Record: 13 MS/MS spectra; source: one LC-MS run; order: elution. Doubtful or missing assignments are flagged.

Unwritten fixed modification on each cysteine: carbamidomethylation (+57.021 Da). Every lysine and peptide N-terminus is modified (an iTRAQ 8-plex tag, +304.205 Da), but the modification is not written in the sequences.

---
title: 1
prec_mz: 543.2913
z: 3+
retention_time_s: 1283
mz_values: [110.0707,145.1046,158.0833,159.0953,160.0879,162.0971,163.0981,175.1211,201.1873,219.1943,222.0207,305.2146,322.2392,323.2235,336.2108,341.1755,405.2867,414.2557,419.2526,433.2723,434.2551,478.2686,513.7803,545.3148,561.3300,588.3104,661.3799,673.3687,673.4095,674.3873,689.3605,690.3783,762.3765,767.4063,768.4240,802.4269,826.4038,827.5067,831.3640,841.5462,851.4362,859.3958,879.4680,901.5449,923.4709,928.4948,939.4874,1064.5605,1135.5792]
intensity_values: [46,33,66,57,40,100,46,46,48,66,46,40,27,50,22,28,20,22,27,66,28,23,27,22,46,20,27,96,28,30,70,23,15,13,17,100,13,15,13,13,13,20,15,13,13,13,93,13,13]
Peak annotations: y6 802.4269, y5 673.3687, y7 939.4874, b1 433.2723, imm(W) 159.0953, b2 561.3300, imm(H) 110.0707, y1 175.1211, intact tag 305.2146
Top candidate: QQQHEAQWLR [probable, 85%] / other [outside chance, 15%]
Calculated mass: 1626.8533 Da | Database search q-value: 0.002

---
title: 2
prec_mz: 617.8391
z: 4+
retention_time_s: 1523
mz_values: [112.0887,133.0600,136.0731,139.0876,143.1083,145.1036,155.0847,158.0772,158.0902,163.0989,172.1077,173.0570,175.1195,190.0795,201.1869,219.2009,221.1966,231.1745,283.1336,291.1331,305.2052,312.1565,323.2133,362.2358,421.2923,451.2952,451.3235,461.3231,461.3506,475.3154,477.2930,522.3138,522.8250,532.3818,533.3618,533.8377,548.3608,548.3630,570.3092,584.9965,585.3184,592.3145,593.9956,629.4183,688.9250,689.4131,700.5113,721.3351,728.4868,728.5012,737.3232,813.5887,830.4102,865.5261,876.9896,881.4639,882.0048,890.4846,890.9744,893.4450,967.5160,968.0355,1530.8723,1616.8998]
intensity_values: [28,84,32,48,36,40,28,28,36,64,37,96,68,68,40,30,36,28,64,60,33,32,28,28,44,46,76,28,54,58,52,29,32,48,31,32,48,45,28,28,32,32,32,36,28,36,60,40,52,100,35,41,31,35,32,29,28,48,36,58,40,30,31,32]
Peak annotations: y1 175.1195, y8 893.4450, b3²⁺ 477.2930, y6 721.3351, b7²⁺ 689.4131, y1-NH3 158.0902, b4²⁺ 533.8377, y5 592.3145
Top candidate: KESLPVDPTTAESQTTR [probable, 90%]
Calculated mass: 2467.3380 Da | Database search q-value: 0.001

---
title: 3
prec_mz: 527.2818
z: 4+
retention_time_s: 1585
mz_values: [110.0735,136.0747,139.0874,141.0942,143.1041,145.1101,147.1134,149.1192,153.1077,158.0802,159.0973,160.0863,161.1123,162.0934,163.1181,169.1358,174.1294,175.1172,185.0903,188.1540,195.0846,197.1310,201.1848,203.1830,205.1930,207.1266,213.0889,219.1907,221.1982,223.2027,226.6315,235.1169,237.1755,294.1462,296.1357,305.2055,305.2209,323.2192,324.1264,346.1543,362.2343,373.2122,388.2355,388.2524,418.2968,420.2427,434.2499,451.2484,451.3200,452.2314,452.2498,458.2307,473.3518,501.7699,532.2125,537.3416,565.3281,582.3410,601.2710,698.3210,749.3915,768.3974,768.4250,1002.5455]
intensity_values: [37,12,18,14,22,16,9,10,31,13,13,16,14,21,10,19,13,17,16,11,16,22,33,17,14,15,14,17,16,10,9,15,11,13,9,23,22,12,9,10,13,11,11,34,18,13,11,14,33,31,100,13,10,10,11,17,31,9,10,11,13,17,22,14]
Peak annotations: b1 452.2498, imm(H) 110.0735, y1 451.3200, b2 565.3281, y4 768.4250, a2 537.3416, y6 1002.5455, y6²⁺ 501.7699
Top candidate: M[Oxidation]IVDPVEPHGEMK [probable, 90%]
Calculated mass: 2105.1111 Da | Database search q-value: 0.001

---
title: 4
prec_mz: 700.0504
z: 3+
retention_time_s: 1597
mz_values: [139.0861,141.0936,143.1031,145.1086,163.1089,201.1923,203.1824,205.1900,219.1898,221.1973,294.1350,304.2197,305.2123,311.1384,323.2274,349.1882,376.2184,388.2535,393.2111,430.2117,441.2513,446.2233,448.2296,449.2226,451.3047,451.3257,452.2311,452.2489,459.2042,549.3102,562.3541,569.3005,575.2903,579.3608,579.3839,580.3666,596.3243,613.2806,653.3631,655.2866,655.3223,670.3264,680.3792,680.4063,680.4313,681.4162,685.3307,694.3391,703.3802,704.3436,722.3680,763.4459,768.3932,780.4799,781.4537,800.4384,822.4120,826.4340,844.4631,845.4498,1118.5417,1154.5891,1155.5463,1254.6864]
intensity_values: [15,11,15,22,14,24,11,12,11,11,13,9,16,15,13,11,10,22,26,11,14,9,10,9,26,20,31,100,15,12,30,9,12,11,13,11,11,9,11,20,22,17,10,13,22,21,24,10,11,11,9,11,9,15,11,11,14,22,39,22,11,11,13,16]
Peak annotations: b1 452.2489, b5 844.4631, y2-NH3 562.3541, y3 680.4313, b5-H2O 826.4340, y1 451.3257, y9 1254.6864, y2 579.3839, b2 549.3102, PGSSFV internal 575.2903, b9-H2O 1154.5891
Top candidate: M[Oxidation]PPPTPGSSFVTQK [probable, 90%]
Calculated mass: 2097.1390 Da | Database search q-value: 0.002

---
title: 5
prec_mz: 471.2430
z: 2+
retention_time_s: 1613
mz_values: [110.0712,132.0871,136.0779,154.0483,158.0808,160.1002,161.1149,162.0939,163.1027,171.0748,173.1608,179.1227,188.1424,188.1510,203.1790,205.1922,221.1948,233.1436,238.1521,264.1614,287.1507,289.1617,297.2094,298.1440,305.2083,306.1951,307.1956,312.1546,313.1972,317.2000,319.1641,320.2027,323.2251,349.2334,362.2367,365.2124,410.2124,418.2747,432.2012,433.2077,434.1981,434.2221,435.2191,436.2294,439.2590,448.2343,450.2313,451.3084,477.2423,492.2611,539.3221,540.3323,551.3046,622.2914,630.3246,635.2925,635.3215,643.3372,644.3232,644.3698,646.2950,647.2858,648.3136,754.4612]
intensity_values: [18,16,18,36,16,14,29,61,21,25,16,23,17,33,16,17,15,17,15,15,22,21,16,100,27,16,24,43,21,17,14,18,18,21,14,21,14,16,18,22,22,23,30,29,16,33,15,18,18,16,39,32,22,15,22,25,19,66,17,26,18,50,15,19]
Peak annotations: none made
Top candidate: no peptide assigned

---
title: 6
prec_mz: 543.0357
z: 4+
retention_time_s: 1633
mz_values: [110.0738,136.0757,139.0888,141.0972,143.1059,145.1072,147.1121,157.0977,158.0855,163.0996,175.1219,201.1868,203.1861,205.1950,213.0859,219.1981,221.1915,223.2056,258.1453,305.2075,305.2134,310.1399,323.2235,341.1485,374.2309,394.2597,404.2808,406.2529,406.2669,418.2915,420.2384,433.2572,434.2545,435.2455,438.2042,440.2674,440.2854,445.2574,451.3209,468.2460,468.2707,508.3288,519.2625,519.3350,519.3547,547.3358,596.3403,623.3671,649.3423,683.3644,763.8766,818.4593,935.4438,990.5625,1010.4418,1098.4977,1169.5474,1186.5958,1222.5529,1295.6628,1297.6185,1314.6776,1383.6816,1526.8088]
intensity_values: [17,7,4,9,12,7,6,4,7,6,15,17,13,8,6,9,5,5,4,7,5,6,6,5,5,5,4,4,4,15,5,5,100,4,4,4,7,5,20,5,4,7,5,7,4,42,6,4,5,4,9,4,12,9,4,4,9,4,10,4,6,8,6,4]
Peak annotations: y1 451.3209, imm(H) 110.0738, b5 935.4438, b7 1169.5474, imm(Y) 136.0757, a1 440.2854, b2 596.3403, intact tag 305.2134, b1 468.2707, b3 683.3644, b6 1098.4977
Top candidate: YQSHDYAFSSVEK [uncertain, 55%] / other [uncertain, 45%]

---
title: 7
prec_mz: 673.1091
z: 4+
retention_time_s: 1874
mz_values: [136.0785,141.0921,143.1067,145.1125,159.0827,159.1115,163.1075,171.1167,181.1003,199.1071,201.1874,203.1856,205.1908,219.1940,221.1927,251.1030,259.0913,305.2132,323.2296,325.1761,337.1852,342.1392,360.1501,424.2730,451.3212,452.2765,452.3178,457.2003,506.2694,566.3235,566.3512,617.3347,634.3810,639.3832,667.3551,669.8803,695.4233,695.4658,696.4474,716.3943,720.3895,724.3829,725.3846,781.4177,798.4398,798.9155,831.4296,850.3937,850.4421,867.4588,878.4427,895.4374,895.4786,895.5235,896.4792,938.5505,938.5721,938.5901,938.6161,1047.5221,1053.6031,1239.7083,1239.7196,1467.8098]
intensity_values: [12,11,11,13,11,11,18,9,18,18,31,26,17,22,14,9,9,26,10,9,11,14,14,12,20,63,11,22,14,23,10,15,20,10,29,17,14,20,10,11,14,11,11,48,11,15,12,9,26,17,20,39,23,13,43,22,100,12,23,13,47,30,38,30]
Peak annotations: b1 452.2765, intact tag 305.2132, y1 451.3212, y9²⁺ 798.9155, imm(Y) 136.0785, y8²⁺ 725.3846
Top candidate: FQELDRFMHYYTRFK [uncertain, 50%] / FNTGGNPTEEVSVNSRPFK picked at isotope +1 [outside chance, 25%] / other [outside chance, 25%]
Different peptides fit this precursor.

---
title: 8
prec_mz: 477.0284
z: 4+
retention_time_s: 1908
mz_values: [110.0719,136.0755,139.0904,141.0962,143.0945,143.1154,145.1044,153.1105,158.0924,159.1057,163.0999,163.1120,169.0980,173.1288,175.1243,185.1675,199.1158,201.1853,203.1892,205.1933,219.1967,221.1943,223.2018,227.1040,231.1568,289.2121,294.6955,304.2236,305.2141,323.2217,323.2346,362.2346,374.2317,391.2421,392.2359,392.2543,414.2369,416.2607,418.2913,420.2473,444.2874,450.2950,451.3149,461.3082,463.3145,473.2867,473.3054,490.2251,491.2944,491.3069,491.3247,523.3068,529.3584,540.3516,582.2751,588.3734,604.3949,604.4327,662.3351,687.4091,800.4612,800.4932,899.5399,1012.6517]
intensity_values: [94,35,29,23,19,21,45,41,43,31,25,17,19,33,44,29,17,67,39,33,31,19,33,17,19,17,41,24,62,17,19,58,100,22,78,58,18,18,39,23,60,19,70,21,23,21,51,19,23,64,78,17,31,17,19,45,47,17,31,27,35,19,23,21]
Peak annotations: imm(H) 110.0719, y1 451.3149, b2 491.3069, b2-H2O 473.3054, b3 604.3949, y2 588.3734, y2²⁺ 294.6955, y4 800.4612, a2 463.3145
Top candidate: SVIVSSLDPDHK [favoured, 75%] / other [outside chance, 25%]

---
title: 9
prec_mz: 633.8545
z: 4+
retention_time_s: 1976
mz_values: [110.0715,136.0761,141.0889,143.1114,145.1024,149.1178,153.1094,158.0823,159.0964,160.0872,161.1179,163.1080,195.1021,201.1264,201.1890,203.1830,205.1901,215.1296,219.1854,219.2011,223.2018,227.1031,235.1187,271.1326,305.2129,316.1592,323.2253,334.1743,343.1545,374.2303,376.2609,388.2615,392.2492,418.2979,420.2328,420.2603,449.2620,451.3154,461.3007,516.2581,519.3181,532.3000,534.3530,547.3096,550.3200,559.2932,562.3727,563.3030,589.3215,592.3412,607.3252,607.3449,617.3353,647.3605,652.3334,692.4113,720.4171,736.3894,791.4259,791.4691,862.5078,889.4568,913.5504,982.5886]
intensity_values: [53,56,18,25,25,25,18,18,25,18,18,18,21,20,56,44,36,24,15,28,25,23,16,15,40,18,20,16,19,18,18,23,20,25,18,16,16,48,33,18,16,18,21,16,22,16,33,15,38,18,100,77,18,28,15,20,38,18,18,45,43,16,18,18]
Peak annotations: b4 607.3449, y1 451.3154, b6 791.4691, b7 862.5078, b5 720.4171, b4-H2O 589.3215, b3 550.3200, b1 392.2492, b3-H2O 532.3000, b2 449.2620
Top candidate: SGTGIAAMSVM[Oxidation]RPELIM[Oxidation]K [uncertain, 50%] / SGTGIAAM[Oxidation]SVMRPELIM[Oxidation]K [outside chance, 30%] / SGTGIAAM[Oxidation]SVM[Oxidation]RPELIMK [outside chance, 10%]
Localization is not certain.

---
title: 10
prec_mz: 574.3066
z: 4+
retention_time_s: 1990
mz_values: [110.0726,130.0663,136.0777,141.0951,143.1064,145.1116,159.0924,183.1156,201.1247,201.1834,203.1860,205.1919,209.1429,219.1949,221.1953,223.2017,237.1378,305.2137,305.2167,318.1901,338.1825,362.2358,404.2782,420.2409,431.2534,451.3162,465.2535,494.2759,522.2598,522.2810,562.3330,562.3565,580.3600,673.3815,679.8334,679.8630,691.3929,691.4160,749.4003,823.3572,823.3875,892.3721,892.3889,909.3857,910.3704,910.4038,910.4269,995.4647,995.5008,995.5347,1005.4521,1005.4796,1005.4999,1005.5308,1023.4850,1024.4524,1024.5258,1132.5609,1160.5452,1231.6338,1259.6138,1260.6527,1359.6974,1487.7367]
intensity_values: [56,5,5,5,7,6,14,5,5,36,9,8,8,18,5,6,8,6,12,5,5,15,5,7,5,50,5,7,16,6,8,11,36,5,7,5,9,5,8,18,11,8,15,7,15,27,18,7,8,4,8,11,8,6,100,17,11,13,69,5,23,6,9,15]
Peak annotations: b6 1023.4850, b7 1160.5452, imm(H) 110.0726, y1 451.3162, y2 580.3600, b5 910.4038, b8 1259.6138, b4 823.3572, b2 522.2598, b1 362.2358, b10 1487.7367, b5-H2O 892.3889, imm(W) 159.0924, b6-H2O 1005.4796, y2-H2O 562.3565, y3-NH3 691.3929, a2 494.2759, b9²⁺ 679.8334, intact tag 305.2137, SI internal 201.1247, SIH internal 338.1825
Top candidate: GCWDSIHVVEVQEK [secure, 99%]
Calculated mass: 2293.1986 Da | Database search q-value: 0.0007

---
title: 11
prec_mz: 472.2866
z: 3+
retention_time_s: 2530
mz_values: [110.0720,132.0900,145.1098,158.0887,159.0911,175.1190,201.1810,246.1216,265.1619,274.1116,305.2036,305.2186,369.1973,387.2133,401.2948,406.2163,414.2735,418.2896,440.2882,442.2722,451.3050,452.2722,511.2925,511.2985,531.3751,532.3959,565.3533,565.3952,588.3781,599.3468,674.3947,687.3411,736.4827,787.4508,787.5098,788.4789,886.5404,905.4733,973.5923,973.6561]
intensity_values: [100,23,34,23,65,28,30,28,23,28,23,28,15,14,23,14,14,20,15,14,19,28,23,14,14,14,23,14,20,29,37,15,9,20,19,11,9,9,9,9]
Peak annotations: imm(H) 110.0720, imm(W) 159.0911, y5 674.3947, y1 175.1190, y3 401.2948, b2-H2O 511.2925, a1 414.2735, b1 442.2722, y8 973.5923, y7 886.5404
Top candidate: HSVISWLIR [favoured, 75%] / other [outside chance, 25%]

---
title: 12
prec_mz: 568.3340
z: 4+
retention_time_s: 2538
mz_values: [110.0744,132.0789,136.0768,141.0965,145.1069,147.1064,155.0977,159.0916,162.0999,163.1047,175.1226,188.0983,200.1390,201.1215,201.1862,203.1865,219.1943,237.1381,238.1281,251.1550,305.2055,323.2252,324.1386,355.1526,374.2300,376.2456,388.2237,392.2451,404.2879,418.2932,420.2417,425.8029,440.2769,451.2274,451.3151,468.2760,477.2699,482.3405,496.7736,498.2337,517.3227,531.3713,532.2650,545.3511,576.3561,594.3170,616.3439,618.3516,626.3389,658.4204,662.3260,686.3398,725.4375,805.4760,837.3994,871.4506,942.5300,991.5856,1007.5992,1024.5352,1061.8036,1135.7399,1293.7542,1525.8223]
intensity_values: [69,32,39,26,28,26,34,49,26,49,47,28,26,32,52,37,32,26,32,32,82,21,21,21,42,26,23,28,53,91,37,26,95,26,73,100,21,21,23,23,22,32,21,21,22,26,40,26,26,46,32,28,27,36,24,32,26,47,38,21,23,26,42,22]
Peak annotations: none made
Top candidate: unidentified

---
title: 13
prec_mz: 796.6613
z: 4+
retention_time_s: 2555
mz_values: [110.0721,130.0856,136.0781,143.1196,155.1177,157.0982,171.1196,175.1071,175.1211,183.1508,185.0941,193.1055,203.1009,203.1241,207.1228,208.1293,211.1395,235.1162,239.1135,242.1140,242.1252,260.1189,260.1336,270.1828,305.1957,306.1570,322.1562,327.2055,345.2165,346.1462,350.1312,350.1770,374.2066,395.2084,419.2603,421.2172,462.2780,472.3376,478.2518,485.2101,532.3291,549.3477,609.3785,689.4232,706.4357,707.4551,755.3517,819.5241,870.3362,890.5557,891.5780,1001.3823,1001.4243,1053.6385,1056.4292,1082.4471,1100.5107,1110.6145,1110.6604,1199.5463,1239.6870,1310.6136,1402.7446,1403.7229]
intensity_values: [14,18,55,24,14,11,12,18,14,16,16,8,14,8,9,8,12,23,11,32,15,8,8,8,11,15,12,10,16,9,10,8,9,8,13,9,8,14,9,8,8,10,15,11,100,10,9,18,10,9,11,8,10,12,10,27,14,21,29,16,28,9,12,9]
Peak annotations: none made
Top candidate: no confident match

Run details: The biological source of the sample is Felis catus. The sample: time: 7 days post-infection. The proteins had been digested by trypsin. Spectra were acquired on TripleTOF 5600.